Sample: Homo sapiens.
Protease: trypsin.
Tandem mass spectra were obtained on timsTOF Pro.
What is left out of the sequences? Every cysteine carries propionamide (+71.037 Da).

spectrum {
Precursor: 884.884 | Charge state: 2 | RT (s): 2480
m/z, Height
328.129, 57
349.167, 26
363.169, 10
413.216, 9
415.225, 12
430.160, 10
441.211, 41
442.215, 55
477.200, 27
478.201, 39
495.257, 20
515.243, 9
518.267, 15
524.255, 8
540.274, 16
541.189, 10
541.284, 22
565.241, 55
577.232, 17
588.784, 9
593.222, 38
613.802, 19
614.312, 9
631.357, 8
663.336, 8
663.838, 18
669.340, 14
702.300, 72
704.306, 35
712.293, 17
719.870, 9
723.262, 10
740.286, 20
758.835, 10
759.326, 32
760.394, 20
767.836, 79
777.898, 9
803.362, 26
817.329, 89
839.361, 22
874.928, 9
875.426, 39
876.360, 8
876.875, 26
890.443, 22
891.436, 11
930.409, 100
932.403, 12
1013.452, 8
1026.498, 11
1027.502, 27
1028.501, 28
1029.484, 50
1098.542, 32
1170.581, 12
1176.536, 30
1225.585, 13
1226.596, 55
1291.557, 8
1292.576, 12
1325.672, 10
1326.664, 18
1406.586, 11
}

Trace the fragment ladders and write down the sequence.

The neutral mass is 1767.753 Da for the 2+ precursor at m/z 884.884.

y ladder, read from the C-terminal end, beginning with water plus a proton (19.018):
y2 349.167: +330.149 = a gap consistent with C(+71.04) + R
y4 565.241: +216.074 = a gap consistent with D + T, or E + S
y5 702.300: +137.059 = H
y6 817.329: +115.029 = D
y7 930.409: +113.080 = L/I
y8 1029.484: +99.075 = V
y9 1176.536: +147.052 = F
y11 1406.586: +230.050 = a mass that would fit D + D
Subtracting the last y ion from MH+: 362.17 = a gap, not read here

Reading the b ions from the N-terminus, with a proton (1.007) as the start:
b(n) 363.169: +362.162 = a gap, not read here
b(n) 478.201: +115.032 = D
b(n) 593.222: +115.021 = D
b(n) 740.286: +147.064 = F
b(n) 839.361: +99.075 = V
b(n) 1291.557: +452.196 = a gap, not read here
How far from the last b ion to MH+ minus water? 459.19 = a gap, not read here

Joining the ladders at b 1291.557 and y 565.241: 87.03 = S
Joining the ladders at b 1291.557 and y 349.167: 129.04 = E

From these steps alone: [362.162 Da]DDFVLDHSE[330.149 Da]. Each L may be isoleucine.

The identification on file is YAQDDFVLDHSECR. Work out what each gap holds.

362.162 = YAQ (calculated 362.159)
330.149 = C[Propionamide]R (calculated 330.147)
The peptide's calculated mass is 1767.752 Da.

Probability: 99%
Assigned peaks: 349.167 [y(2)], 363.169 [b(3)], 430.160 [internal AQDD], 477.200 [internal DDFV], 478.201 [b(4)], 515.243 [y(8) 2+], 565.241 [y(4)], 588.784 [y(9) 2+], 593.222 [b(5)], 702.300 [y(5)], 712.293 [a(6)], 723.262 [b(6)-NH3], 740.286 [b(6)], 758.835 [y(12)-H2O 2+], 759.326 [y(12)-NH3 2+], 767.836 [y(12) 2+], 803.362 [y(13) 2+], 817.329 [y(6)], 839.361 [b(7)], 876.360 [parent-NH3 2+], 930.409 [y(7)], 1029.484 [y(8)], 1176.536 [y(9)], 1291.557 [b(11)], 1406.586 [y(11)]